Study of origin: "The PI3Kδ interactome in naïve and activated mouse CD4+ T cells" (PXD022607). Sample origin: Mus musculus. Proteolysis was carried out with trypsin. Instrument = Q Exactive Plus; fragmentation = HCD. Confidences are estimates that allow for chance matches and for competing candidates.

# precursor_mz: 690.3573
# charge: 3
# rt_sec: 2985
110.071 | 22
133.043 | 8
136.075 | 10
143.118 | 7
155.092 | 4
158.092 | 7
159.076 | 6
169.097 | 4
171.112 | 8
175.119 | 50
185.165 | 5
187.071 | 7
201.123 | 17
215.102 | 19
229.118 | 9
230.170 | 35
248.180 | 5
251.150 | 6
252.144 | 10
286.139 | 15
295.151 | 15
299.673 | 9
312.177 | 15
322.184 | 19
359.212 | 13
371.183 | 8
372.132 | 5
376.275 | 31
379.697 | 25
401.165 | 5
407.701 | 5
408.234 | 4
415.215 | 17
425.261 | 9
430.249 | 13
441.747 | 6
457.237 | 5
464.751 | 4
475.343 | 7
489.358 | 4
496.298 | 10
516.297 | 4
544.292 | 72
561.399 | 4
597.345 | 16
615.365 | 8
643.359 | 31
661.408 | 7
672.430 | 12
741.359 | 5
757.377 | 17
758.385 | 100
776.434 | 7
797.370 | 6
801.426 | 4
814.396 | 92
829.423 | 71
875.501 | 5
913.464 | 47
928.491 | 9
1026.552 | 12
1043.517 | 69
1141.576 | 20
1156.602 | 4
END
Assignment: [+229.1629]-EANVDAVDIVGC[+57.0215]TALHR - 99%
Modified residues: a TMT 6/10/11-plex tag on the N-terminus and carbamidomethylation on C12; Molecular formula: C84[13C]4H146N25[15N]O29S; Precursor error: -3.6 ppm; Share of listed intensity explained: 81%; Organism: Mus musculus; Neutral mass: 2068.050 Da; Order not fixed by the main ion series: none
Peak annotations:
m/z 110.071: immonium H
m/z 133.043: immonium C(cam)
m/z 143.118: int AV-CO
m/z 158.092: y1-NH3
m/z 159.076: int DA-CO
m/z 171.112: int AV
m/z 175.119: y1
m/z 187.071: int DA
m/z 201.123: int DI-CO
m/z 215.102: int VD
m/z 229.118: int DI
m/z 230.170: whole tag
m/z 251.150: int LH
m/z 286.139: int VDA
m/z 295.151: y2-NH3
m/z 312.177: y2
m/z 359.212: b1
m/z 401.165: int DAVD
m/z 407.701: y7++
m/z 408.234: y3-NH3
m/z 425.261: y3
m/z 430.249: b2
m/z 457.237: y8++
m/z 496.298: y4
m/z 516.297: a3
m/z 544.292: b3
m/z 597.345: y5
m/z 615.365: a4
m/z 643.359: b4
m/z 741.359: b5-NH3
m/z 757.377: y6
m/z 758.385: b5
m/z 797.370: y7-NH3
m/z 801.426: a6
m/z 814.396: y7
m/z 829.423: b6
m/z 913.464: y8
m/z 928.491: b7
m/z 1026.552: y9
m/z 1043.517: b8
m/z 1141.576: y10
m/z 1156.602: b9